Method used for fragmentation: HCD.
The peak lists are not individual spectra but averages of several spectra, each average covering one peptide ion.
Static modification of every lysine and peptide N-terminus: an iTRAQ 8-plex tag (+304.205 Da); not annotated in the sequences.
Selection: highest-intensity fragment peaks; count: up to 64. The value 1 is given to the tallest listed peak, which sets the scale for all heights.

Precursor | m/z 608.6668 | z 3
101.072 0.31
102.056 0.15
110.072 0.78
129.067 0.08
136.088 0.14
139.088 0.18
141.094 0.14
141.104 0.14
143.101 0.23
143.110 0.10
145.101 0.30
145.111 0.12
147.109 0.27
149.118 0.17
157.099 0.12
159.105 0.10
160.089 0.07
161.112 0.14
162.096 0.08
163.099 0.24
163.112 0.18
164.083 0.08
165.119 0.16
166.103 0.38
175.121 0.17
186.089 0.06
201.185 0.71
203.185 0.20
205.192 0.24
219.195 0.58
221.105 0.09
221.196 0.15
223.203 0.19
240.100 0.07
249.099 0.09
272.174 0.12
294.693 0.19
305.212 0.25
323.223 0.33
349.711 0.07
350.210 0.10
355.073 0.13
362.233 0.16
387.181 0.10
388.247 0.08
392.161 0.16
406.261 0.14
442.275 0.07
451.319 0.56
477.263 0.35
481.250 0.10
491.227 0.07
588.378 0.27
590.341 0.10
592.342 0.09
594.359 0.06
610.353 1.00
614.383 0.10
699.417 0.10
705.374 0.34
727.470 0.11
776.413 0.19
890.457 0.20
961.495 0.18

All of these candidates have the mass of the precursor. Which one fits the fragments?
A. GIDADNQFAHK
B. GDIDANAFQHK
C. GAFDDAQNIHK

(B)

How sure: very high
Labelled peaks: 101.072 -> immonium Q; 110.072 -> immonium H; 294.693 -> y2++; 305.212 -> whole tag; 350.210 -> y3-NH3++; 362.233 -> b1; 451.319 -> y1; 477.263 -> b2; 588.378 -> y2; 590.341 -> b3; 699.417 -> y3-NH3; 705.374 -> b4; 776.413 -> b5; 890.457 -> b6; 961.495 -> b7